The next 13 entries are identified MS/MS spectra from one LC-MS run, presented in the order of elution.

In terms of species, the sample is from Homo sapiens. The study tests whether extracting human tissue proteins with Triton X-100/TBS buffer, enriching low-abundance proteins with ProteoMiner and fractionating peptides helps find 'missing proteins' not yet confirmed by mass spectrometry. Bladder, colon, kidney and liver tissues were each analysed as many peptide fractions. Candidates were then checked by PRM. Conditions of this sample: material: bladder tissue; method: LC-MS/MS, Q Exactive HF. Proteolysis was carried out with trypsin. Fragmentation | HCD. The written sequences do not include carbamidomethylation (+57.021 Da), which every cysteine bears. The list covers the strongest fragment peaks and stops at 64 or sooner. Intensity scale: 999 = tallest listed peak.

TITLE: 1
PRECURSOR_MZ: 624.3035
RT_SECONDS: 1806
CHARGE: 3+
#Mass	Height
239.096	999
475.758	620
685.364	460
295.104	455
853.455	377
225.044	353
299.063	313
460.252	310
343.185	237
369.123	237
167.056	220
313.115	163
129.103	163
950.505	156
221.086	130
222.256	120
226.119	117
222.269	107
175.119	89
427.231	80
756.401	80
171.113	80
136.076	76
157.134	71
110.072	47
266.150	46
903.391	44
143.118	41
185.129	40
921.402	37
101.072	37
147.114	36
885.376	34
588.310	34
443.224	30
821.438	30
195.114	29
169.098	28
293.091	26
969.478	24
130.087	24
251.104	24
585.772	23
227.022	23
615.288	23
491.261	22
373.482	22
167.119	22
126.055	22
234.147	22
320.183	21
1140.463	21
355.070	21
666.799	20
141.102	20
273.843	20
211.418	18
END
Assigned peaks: [(175.12, "y1 +R"), (460.25, "y4 +PST"), (588.31, "y5 +Q"), (685.36, "y6 +P"), (343.19, "y6(2+)"), (756.40, "y7 +A"), (853.46, "y8 +P"), (427.23, "y8(2+)"), (950.51, "y9 +P"), (475.76, "y9(2+)"), (185.13, "b2 +AL"), (921.40, "b9"), (443.22, "y4-NH3"), (167.12, "b2-H2O"), (903.39, "b9-H2O"), (157.13, "a2"), (266.15, "internal APP"), (491.26, "internal PPAPQ"), (101.07, "Imm-Q")]
Peptide call: ALQDM[Oxidation]SSTAPPAPQPSTR [0.90]
Bonds covered: 8 of 17 | Order taken from the database: A1-L2, Q3-A9, P15-T17

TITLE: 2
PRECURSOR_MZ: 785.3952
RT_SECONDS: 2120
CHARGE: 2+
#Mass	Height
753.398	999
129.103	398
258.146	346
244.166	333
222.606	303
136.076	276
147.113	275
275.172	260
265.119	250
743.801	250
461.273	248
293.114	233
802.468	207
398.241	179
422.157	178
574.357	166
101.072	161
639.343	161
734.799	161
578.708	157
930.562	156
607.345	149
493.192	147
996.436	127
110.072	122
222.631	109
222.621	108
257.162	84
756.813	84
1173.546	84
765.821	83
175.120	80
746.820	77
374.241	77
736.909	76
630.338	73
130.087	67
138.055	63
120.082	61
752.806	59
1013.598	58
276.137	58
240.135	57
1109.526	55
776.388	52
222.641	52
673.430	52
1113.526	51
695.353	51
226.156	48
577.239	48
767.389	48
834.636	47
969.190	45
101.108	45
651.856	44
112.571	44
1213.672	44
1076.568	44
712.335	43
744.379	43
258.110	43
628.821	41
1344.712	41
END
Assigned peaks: [(147.11, "y1 +K"), (275.17, "y2 +Q"), (374.24, "y3 +V"), (461.27, "y4 +S"), (574.36, "y5 +L"), (673.43, "y6 +V"), (802.47, "y7 +E"), (930.56, "y8 +K"), (639.34, "y11(2+) +EAM[Oxidation]"), (293.11, "b2 +YE"), (422.16, "b3 +E"), (493.19, "b4 +A"), (996.44, "b8"), (1109.53, "b9 +L"), (129.10, "y1-H2O"), (130.09, "y1-NH3"), (257.16, "y2-H2O"), (258.15, "y2-NH3"), (1013.60, "y9-CH4SO"), (607.35, "y11-CH4SO(2+)"), (630.34, "y11-H2O(2+)"), (695.35, "y12-NH3(2+)"), (265.12, "a2"), (753.40, "parent-CH4SO(2+)"), (776.39, "parent-H2O(2+)"), (276.14, "internal M[Oxidation]K"), (101.07, "Imm-Q"), (101.11, "Imm-K"), (136.08, "Imm-Y")]
Peptide call: YEEAM[Oxidation]KEVLSVQK [0.99]
Bonds covered: 11 of 12 | Order taken from the database: Y1-E2

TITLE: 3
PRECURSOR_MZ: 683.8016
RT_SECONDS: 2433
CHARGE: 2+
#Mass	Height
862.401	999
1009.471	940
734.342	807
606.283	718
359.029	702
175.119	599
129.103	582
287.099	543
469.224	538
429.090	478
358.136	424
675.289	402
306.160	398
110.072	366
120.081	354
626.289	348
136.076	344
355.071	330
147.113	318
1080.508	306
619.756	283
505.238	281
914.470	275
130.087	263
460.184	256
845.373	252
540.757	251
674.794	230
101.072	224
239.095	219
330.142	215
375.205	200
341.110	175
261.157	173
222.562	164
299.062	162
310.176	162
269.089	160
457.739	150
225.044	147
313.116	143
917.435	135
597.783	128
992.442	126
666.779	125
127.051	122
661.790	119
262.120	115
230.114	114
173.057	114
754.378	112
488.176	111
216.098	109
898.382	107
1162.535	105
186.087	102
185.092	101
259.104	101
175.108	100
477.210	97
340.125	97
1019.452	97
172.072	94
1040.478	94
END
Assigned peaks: [(175.12, "y1 +R"), (306.16, "y2 +M"), (469.22, "y3 +Y"), (606.28, "y4 +H"), (734.34, "y5 +Q"), (862.40, "y6 +Q"), (1009.47, "y7 +F"), (505.24, "y7(2+)"), (1080.51, "y8 +A"), (540.76, "y8(2+)"), (597.78, "y9(2+) +N"), (626.29, "y10(2+) +G"), (173.06, "b2 +N[Deamidated]G"), (287.10, "b3 +N"), (358.14, "b4 +A"), (898.38, "b8"), (845.37, "y6-NH3"), (992.44, "y7-NH3"), (269.09, "b3-H2O"), (340.13, "b4-H2O"), (341.11, "b4-NH3"), (488.18, "b5-NH3"), (259.10, "a3"), (330.14, "a4"), (674.79, "parent-H2O(2+)"), (675.29, "parent-NH3(2+)"), (172.07, "internal GN"), (186.09, "internal NA"), (101.07, "Imm-Q"), (110.07, "Imm-H"), (120.08, "Imm-F"), (136.08, "Imm-Y")]
Peptide call: N[Deamidated]GNAFQQHYMR [0.99]
Bonds covered: 10 of 10 | Order taken from the database: none

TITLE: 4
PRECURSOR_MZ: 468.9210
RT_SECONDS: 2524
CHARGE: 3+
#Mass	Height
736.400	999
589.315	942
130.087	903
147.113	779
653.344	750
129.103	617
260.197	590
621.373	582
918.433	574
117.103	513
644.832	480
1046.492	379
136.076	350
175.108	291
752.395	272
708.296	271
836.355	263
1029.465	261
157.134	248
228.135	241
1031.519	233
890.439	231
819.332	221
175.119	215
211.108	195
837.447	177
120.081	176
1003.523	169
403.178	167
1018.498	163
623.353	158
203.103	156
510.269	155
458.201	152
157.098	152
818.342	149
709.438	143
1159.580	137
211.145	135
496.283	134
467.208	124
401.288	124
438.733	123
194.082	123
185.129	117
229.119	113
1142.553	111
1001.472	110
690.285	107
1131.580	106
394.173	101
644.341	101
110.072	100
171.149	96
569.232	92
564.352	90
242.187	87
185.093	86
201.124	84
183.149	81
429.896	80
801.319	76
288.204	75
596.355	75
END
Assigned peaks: [(147.11, "y1 +K"), (260.20, "y2 +L"), (496.28, "y8(2+)"), (589.32, "y10(2+) +AD"), (653.34, "y11(2+) +Q"), (228.14, "b2 +VQ"), (129.10, "y1-H2O"), (130.09, "y1-NH3"), (242.19, "y2-H2O"), (644.34, "y11-H2O(2+)"), (644.83, "y11-NH3(2+)"), (211.11, "b2-NH3"), (458.20, "internal ADRD"), (136.08, "Imm-Y")]
Peptide call: VQADRDYSPLLK [0.90]
Bonds covered: 5 of 11 | Order taken from the database: A3-D4, R5-L10

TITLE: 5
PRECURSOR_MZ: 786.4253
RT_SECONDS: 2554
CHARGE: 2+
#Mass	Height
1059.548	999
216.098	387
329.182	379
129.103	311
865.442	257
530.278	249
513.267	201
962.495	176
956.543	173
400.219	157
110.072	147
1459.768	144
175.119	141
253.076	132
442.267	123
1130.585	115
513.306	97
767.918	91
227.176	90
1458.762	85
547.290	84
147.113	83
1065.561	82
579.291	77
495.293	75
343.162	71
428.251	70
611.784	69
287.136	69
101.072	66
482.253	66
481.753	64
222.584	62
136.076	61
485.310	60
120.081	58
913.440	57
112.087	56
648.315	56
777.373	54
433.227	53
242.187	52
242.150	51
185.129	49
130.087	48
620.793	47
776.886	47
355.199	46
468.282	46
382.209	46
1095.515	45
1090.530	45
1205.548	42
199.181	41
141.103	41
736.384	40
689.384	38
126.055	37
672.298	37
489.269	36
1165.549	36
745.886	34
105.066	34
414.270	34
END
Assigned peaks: [(147.11, "y1 +K"), (513.27, "y5"), (865.44, "y9"), (433.23, "y9(2+)"), (962.50, "y10 +P"), (481.75, "y10(2+)"), (1059.55, "y11 +P"), (530.28, "y11(2+)"), (1130.59, "y12 +A"), (216.10, "b2 +SQ"), (329.18, "b3 +L"), (442.27, "b4 +L"), (513.31, "b5 +A"), (129.10, "y1-H2O"), (130.09, "y1-NH3"), (495.29, "b5-H2O"), (414.27, "a4"), (485.31, "a5"), (185.13, "internal LA"), (199.18, "internal LL-CO"), (227.18, "internal LL"), (242.15, "internal QL"), (547.29, "internal PPPPSA"), (101.07, "Imm-Q"), (482.25, "y10(2+) iso1")]
Peptide call: SQLLAPPPPSAPPGN[Deamidated]K [0.99]
Bonds covered: 8 of 15 | Order taken from the database: S1-Q2, P8-A11, P12-N15

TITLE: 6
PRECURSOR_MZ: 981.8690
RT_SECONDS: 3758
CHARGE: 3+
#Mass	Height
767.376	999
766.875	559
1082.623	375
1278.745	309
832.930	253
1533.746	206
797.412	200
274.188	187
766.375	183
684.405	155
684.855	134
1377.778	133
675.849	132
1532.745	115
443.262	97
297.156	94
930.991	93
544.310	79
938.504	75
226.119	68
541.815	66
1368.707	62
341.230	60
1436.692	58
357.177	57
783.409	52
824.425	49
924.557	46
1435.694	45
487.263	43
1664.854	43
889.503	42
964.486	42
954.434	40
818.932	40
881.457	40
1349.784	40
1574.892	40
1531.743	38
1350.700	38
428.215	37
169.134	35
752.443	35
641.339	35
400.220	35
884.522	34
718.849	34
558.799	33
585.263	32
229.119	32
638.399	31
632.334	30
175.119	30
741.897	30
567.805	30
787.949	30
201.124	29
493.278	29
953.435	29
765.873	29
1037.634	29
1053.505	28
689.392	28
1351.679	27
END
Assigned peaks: [(175.12, "y1 +R"), (274.19, "y2 +V"), (684.41, "y6"), (884.52, "y8 +TV"), (1082.62, "y10 +PT"), (541.82, "y10(2+)"), (1278.75, "y12 +PV"), (1349.78, "y13 +A"), (1574.89, "y15 +PQ"), (787.95, "y15(2+)"), (341.23, "b3 +RAI"), (638.40, "b6 +PTV"), (752.44, "b7 +N"), (889.50, "b8 +H"), (567.81, "b11(2+) +SGT"), (641.34, "b12(2+) +F"), (1368.71, "b13 +S"), (684.86, "b13(2+)"), (797.41, "b15(2+) +PQ"), (1664.85, "b16 +A"), (832.93, "b16(2+)"), (881.46, "b17(2+) +P"), (930.99, "b18(2+) +V"), (558.80, "b11-H2O(2+)"), (632.33, "b12-H2O(2+)"), (1350.70, "b13-H2O"), (1351.68, "b13-NH3"), (675.85, "b13-H2O(2+)"), (824.43, "b16-NH3(2+)"), (201.12, "internal TV"), (226.12, "internal PQ"), (297.16, "internal PQA"), (493.28, "internal PQAPV")]
Peptide call: RAIPTVNHSGTFSPQAPVPTTVPVVDVR via the M+1 peak [0.90]
Bonds covered: 15 of 27 | Order taken from the database: R1-I3, P4-V6, S9-T11, P14-Q15, P19-T20, T21-V22, P23-D26
Probably co-isolated: VNAGDQPGADLGPLITPQAK (2+), giving y4 443.26, y5 544.31, b6 585.26, y9 924.56, y10 1037.63, y14 1377.78

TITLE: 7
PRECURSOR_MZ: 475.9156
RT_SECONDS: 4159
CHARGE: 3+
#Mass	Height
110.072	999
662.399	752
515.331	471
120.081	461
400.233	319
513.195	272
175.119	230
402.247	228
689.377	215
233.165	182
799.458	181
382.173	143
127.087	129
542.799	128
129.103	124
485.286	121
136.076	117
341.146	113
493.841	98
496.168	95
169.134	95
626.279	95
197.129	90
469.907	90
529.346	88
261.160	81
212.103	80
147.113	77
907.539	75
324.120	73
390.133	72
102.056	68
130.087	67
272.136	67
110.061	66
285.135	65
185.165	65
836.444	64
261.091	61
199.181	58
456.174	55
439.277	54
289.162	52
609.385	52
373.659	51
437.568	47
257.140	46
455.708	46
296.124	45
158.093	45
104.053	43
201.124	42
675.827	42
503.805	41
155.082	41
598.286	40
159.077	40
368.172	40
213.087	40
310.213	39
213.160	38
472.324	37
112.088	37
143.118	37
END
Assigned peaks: [(175.12, "y1 +R"), (289.16, "y2 +N"), (402.25, "y3 +L"), (515.33, "y4 +L"), (662.40, "y5 +F"), (799.46, "y6 +H"), (400.23, "y6(2+)"), (485.29, "y8(2+) +GI"), (158.09, "y1-NH3"), (272.14, "y2-NH3"), (469.91, "parent-H2O(3+)"), (233.17, "internal FL-CO"), (257.14, "internal HF-CO"), (261.16, "internal FL"), (285.14, "internal HF"), (102.06, "Imm-E"), (110.07, "Imm-H"), (112.09, "Imm-R-NH3"), (120.08, "Imm-F")]
Peptide call: [Acetyl]-NGENGIHFLLNR [0.90]
Bonds covered: 7 of 11 | Order taken from the database: N1-N4, G5-I6

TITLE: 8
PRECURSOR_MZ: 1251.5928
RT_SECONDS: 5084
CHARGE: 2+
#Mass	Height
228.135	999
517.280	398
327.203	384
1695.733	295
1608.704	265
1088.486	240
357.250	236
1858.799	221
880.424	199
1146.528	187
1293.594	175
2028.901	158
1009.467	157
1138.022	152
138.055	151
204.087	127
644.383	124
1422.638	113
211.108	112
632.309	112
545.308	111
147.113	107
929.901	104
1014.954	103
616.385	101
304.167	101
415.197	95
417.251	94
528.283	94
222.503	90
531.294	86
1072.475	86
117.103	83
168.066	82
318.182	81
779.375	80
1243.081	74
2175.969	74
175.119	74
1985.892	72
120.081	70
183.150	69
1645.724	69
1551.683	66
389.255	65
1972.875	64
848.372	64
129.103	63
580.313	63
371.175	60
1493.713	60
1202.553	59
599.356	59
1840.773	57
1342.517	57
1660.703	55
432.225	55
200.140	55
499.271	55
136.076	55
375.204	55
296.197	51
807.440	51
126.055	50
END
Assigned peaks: [(147.11, "y1 +K"), (357.25, "y3 +PI"), (517.28, "y4 +C"), (632.31, "y5 +D"), (779.38, "y6 +F"), (880.42, "y7 +T"), (1009.47, "y8 +E"), (1146.53, "y9 +H"), (1293.59, "y10 +F"), (1422.64, "y11 +E"), (1551.68, "y12 +E"), (1608.70, "y13 +G"), (1695.73, "y14 +S"), (848.37, "y14(2+)"), (1858.80, "y15 +Y"), (929.90, "y15(2+)"), (2028.90, "y17 +GL"), (1014.95, "y17(2+)"), (2175.97, "y18 +F"), (1088.49, "y18(2+)"), (1138.02, "y19(2+) +V"), (228.14, "b2 +VQ"), (327.20, "b3 +V"), (531.29, "b5 +FG"), (644.38, "b6 +L"), (807.44, "b7 +Y"), (1493.71, "b13"), (1985.89, "b17"), (129.10, "y1-H2O"), (499.27, "y4-H2O"), (1840.77, "y15-H2O"), (211.11, "b2-NH3"), (200.14, "a2"), (616.39, "a6"), (1243.08, "parent-NH3(2+)"), (304.17, "internal VFG"), (318.18, "internal FGL"), (371.18, "internal CPI"), (375.20, "internal QVF"), (417.25, "internal VFGL"), (432.23, "internal QVFG"), (120.08, "Imm-F"), (136.08, "Imm-Y")]
Peptide call: VQVFGLYSGEEFHETFDCPIK [0.99]
Bonds covered: 18 of 20 | Order taken from the database: V1-Q2, P19-I20

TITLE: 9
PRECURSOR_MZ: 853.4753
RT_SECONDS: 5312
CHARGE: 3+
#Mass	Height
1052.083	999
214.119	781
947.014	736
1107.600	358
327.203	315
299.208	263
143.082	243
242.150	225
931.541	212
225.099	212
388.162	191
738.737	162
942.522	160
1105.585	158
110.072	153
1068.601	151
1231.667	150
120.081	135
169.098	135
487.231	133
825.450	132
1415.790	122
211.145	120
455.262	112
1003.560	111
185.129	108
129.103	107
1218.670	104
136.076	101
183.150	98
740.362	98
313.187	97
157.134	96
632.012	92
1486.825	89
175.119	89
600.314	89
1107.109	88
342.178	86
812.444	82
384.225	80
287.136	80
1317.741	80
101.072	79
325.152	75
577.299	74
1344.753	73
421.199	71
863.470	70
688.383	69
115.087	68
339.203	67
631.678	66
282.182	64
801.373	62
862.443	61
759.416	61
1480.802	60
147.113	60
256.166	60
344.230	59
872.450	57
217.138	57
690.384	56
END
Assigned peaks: [(175.12, "y1 +R"), (931.54, "y9"), (1068.60, "y10 +H"), (1231.67, "y11 +Y"), (1344.75, "y12 +L"), (1415.79, "y13 +A"), (1486.83, "y14 +A"), (812.44, "y15(2+) +H"), (947.01, "y18(2+) +PAT"), (1003.56, "y19(2+) +L"), (1052.08, "y20(2+) +P"), (143.08, "b2 +AA"), (214.12, "b3 +A"), (327.20, "b4 +L"), (455.26, "b5 +Q"), (1107.11, "y21-H2O(2+)"), (1107.60, "y21-NH3(2+)"), (115.09, "a2"), (299.21, "a4"), (157.13, "internal AL-CO"), (169.10, "internal PA"), (183.15, "internal PL-CO"), (185.13, "internal AL"), (211.15, "internal PL"), (242.15, "internal LQ"), (256.17, "internal AAL"), (282.18, "internal LPA"), (313.19, "internal ALQ"), (339.20, "internal LQP"), (384.23, "internal AALQ"), (101.07, "Imm-Q"), (110.07, "Imm-H"), (136.08, "Imm-Y")]
Peptide call: AAALQPLPATHAALYHGMALALLSR via the M+1 peak [0.90]
Bonds covered: 14 of 24 | Order taken from the database: P8-T10, G17-S24
Probably co-isolated: SHYVLYGLVAAMQPR (2+), giving b2 225.10, b3 388.16, b4 487.23, b5 600.31, y9 942.52, y10 1105.59, y11 1218.67, y12 1317.74, y13 1480.80

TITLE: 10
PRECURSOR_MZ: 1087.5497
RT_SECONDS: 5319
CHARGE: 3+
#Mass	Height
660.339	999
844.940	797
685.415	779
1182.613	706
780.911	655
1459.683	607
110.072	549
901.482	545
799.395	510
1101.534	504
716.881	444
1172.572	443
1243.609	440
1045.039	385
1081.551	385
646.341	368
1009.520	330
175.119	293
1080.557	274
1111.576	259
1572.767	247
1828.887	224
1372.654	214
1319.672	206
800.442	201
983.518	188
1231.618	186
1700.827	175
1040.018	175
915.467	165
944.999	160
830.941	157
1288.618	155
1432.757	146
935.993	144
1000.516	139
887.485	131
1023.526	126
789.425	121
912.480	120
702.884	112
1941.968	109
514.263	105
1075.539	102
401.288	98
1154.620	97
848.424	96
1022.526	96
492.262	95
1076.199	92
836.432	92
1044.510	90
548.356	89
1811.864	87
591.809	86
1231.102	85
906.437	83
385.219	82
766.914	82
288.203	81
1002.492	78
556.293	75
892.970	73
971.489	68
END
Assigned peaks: [(175.12, "y1 +R"), (288.20, "y2 +I"), (401.29, "y3 +L"), (548.36, "y4 +F"), (685.42, "y5 +H"), (800.44, "y6 +D"), (915.47, "y7 +D"), (1044.51, "y8 +E"), (1101.53, "y9 +G"), (1172.57, "y10 +A"), (1243.61, "y11 +A"), (1372.65, "y12 +E"), (1459.68, "y13 +S"), (1572.77, "y14 +L"), (1700.83, "y15 +Q"), (1828.89, "y16 +Q"), (1941.97, "y17 +I"), (971.49, "y17(2+)"), (1040.02, "y18(2+) +H"), (1075.54, "y19(2+) +A"), (1231.62, "y22(2+) +LAQ"), (1002.49, "y27(3+)"), (385.22, "b3 +RVE"), (514.26, "b4 +E"), (799.40, "b7 +LGD"), (912.48, "b8 +L"), (983.52, "b9 +A"), (492.26, "b9(2+)"), (1111.58, "b10 +Q"), (556.29, "b10(2+)"), (1182.61, "b11 +A"), (591.81, "b11(2+)"), (1319.67, "b12 +H"), (660.34, "b12(2+)"), (1432.76, "b13 +I"), (716.88, "b13(2+)"), (780.91, "b14(2+) +Q"), (844.94, "b15(2+) +Q"), (901.48, "b16(2+) +L"), (945.00, "b17(2+) +S"), (1009.52, "b18(2+) +E"), (1045.04, "b19(2+) +A"), (1080.56, "b20(2+) +A"), (1231.10, "b23(2+) +GED"), (1288.62, "b24(2+) +D"), (1811.86, "y16-NH3"), (906.44, "y16-NH3(2+)"), (836.43, "b15-NH3(2+)"), (892.97, "b16-NH3(2+)"), (935.99, "b17-H2O(2+)"), (1000.52, "b18-H2O(2+)"), (1154.62, "a11"), (1081.55, "parent-H2O(3+)"), (110.07, "Imm-H")]
Peptide call: RVEELGDLAQAHIQQLSEAAGEDDHFLIR [0.99]
Bonds covered: 25 of 28 | Order taken from the database: R1-V2, L5-D7

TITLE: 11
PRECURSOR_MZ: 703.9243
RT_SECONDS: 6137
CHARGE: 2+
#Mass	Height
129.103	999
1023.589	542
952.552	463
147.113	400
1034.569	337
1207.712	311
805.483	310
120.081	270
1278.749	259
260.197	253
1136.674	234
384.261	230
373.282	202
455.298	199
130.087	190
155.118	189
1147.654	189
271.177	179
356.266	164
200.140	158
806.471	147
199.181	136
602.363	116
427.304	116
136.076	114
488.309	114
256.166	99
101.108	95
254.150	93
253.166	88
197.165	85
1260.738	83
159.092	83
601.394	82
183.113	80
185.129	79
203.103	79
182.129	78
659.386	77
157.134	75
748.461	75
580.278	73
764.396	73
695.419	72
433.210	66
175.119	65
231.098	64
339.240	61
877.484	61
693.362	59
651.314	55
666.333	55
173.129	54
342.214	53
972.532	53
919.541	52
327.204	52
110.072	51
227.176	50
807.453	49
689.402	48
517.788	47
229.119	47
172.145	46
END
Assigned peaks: [(147.11, "y1 +K"), (260.20, "y2 +L"), (373.28, "y3 +L"), (488.31, "y4 +D"), (601.39, "y5 +L"), (748.46, "y6 +F"), (805.48, "y7 +G"), (952.55, "y8 +F"), (1023.59, "y9 +A"), (1136.67, "y10 +L"), (1207.71, "y11 +A"), (1278.75, "y12 +A"), (200.14, "b2 +KA"), (271.18, "b3 +A"), (384.26, "b4 +L"), (455.30, "b5 +A"), (602.36, "b6 +F"), (659.39, "b7 +G"), (919.54, "b9 +FL"), (1034.57, "b10 +D"), (517.79, "b10(2+)"), (1147.65, "b11 +L"), (1260.74, "b12 +L"), (129.10, "y1-H2O"), (130.09, "y1-NH3"), (182.13, "b2-H2O"), (183.11, "b2-NH3"), (253.17, "b3-H2O"), (254.15, "b3-NH3"), (101.11, "a1"), (172.15, "a2"), (356.27, "a4"), (427.30, "a5"), (157.13, "internal AL-CO"), (185.13, "internal AL"), (199.18, "internal LL-CO"), (227.18, "internal LL"), (229.12, "internal LD"), (256.17, "internal AAL"), (327.20, "internal AALA"), (433.21, "internal GFLD"), (120.08, "Imm-F")]
Peptide call: KAALAFGFLDLLK [0.99]
Bonds covered: 12 of 12 | Order taken from the database: none

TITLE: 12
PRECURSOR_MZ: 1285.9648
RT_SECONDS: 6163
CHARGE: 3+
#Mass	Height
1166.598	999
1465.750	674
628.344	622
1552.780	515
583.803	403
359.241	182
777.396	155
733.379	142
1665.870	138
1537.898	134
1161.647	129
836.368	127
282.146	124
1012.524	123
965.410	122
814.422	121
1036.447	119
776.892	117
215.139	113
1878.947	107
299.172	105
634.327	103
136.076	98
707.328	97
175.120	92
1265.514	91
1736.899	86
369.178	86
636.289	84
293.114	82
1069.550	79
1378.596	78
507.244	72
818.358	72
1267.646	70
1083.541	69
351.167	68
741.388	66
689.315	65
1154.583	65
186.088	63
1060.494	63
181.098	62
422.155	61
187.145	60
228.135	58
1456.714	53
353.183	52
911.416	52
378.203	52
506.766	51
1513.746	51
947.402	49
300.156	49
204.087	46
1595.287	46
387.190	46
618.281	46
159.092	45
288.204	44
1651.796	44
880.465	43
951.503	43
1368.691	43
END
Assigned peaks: [(175.12, "y1 +R"), (288.20, "y2 +L"), (359.24, "y3 +A"), (628.34, "y6 +PGD"), (814.42, "y7 +W"), (1012.52, "y9 +PT"), (506.77, "y9(2+)"), (1069.55, "y10 +G"), (1166.60, "y11 +P"), (583.80, "y11(2+)"), (1267.65, "y12 +T"), (634.33, "y12(2+)"), (1368.69, "y13 +T"), (1465.75, "y14 +P"), (733.38, "y14(2+)"), (1552.78, "y15 +S"), (776.89, "y15(2+)"), (1665.87, "y16 +I"), (1736.90, "y17 +A"), (215.14, "b2 +TL"), (378.20, "b3 +Y"), (507.24, "b4 +E"), (636.29, "b5 +E"), (707.33, "b6 +A"), (836.37, "b7 +E"), (965.41, "b8 +E"), (1036.45, "b9 +A"), (1265.51, "b11 +ND"), (1378.60, "b12 +L"), (618.28, "b5-H2O"), (689.32, "b6-H2O"), (818.36, "b7-H2O"), (947.40, "b8-H2O"), (187.15, "a2"), (186.09, "internal AN"), (228.14, "internal QV"), (282.15, "internal PTT-H2O"), (293.11, "internal YE"), (299.17, "internal QVA"), (300.16, "internal PTT"), (353.18, "internal TPGP"), (387.19, "internal SPTT"), (422.16, "internal YEE"), (136.08, "Imm-Y"), (159.09, "Imm-W"), (777.40, "y15(2+) iso1")]
Peptide call: TLYEEAEEANDLSQQVANLAISPTTPGPTWPGDALR via the M+1 peak [0.85]
Bonds covered: 24 of 35 | Order taken from the database: T1-L2, N10-D11, S13-L19, P28-T29, P31-D33

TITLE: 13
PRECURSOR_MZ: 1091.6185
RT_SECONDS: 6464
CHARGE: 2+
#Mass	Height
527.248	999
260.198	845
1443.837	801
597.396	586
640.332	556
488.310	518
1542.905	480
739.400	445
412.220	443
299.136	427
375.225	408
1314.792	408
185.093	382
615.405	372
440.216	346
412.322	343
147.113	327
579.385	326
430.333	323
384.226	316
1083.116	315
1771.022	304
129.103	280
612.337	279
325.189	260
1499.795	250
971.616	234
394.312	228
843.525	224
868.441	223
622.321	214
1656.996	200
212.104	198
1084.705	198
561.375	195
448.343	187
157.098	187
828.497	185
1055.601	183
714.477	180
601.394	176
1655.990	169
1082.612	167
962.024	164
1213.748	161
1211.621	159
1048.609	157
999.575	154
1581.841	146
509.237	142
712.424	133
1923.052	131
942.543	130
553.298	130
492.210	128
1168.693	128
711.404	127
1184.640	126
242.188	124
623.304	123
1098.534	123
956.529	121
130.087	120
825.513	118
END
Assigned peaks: [(147.11, "y1 +K"), (260.20, "y2 +I"), (375.23, "y3 +D"), (488.31, "y4 +L"), (601.39, "y5 +I"), (714.48, "y6 +L"), (843.53, "y7 +E"), (971.62, "y8 +K"), (1084.71, "y9 +I"), (1213.75, "y10 +E"), (1314.79, "y11 +T"), (1443.84, "y12 +E"), (1542.91, "y13 +V"), (1655.99, "y14 +L"), (828.50, "y14(2+)"), (1771.02, "y15 +D"), (999.58, "y17(2+) +NL"), (185.09, "b2 +SP"), (299.14, "b3 +N"), (412.22, "b4 +L"), (527.25, "b5 +D"), (640.33, "b6 +L"), (739.40, "b7 +V"), (868.44, "b8 +E"), (1098.53, "b10 +TE"), (1211.62, "b11 +I"), (1581.84, "b14 +KEL"), (1923.05, "b17 +ILD"), (962.02, "b17(2+)"), (129.10, "y1-H2O"), (130.09, "y1-NH3"), (242.19, "y2-H2O"), (825.51, "y7-H2O"), (509.24, "b5-H2O"), (622.32, "b6-H2O"), (623.30, "b6-NH3"), (157.10, "a2"), (384.23, "a4"), (612.34, "a6"), (711.40, "a7"), (1082.61, "parent-H2O(2+)"), (212.10, "internal PN"), (325.19, "internal PNL"), (440.22, "internal PNLD"), (553.30, "internal PNLDL"), (1083.12, "parent-H2O(2+) iso1"), (1657.00, "y14 iso1")]
Peptide call: SPNLDLVETEIKELILDIK [0.99]
Bonds covered: 17 of 18 | Order taken from the database: S1-P2